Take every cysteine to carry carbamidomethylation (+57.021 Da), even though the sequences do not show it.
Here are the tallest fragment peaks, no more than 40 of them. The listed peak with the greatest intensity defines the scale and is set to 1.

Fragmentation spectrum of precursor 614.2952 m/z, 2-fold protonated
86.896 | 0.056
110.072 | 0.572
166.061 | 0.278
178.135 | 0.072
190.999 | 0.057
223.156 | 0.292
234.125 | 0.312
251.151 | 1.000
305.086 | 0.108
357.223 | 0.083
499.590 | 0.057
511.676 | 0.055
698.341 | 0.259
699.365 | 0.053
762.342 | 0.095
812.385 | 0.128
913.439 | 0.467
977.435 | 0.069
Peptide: LHTNPEDM(ox)VR (low, 60%); else none of these (low, 40%)
Precursor neutral mass: 1226.576 Da
Peak annotations:
H immonium	110.072
a2+	223.156
b2+	251.151
y3-CH4SO+	357.223
y6+	762.342
y7-CH4SO+	812.385
y8-CH4SO+	913.439
y8+	977.435

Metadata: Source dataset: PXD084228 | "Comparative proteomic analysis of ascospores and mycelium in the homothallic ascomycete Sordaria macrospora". Origin (species): Sordaria macrospora. Sample details: genotype: wild type; medium: SWG medium. The proteins underwent trypsin digestion. Instrument: Q Exactive HF; fragmentation: HCD.